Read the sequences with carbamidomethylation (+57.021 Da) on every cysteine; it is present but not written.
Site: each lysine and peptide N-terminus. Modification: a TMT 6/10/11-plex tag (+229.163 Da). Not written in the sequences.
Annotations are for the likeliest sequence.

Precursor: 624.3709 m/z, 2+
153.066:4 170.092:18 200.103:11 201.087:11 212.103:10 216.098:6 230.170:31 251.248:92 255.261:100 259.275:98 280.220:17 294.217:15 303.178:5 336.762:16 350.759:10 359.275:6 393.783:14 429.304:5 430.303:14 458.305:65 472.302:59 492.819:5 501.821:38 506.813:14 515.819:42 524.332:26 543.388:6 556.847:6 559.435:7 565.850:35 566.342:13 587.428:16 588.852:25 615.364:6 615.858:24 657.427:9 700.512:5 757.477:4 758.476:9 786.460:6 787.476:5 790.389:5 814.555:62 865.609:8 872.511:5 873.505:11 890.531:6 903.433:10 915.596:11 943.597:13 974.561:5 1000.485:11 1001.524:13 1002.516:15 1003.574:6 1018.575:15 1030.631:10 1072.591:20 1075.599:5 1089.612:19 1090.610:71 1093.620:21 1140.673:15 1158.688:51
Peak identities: 587.428 b1, 700.512 b2, 814.555 b3, 943.597 b4, 472.302 b4++, 1030.631 b5, 515.819 b5++, 1158.688 b6, 200.103 y2-H2O, 201.087 y2-NH3, 506.813 b5-H2O++, 1140.673 b6-H2O, 559.435 a1, 915.596 a4, 615.364 prec-H2O++, 615.858 prec-NH3++, 230.170 tag ion
Candidate: KLNESQA
Chance of being right: 0.95
Formula: C48[13C]8H96N12[15N]2O17 | Error: -1.2 ppm | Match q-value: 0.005 | Protein match: Immunoglobulin G-binding protein A (spa, P38507) | Peptide ends: one end was not made by the enzyme | Stretches of unproven order: none

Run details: Origin (species): Mus musculus. The study asks how the Mediator kinases CDK8 and CDK19 control intestinal secretory cell differentiation. Mouse small intestinal organoids lacking both kinases were compared with wild-type organoids by phospho-proteomics, and Mediator and SWI/SNF interactors were identified by immunoprecipitation (MED1, MED12, ARID1A, IgG controls). The one deposited run is a TMT-multiplexed mix of conditions. The sample: material: small intestinal organoids. The digesting enzyme was trypsin. The mass spectrometer used for acquisition was Orbitrap Exploris 480.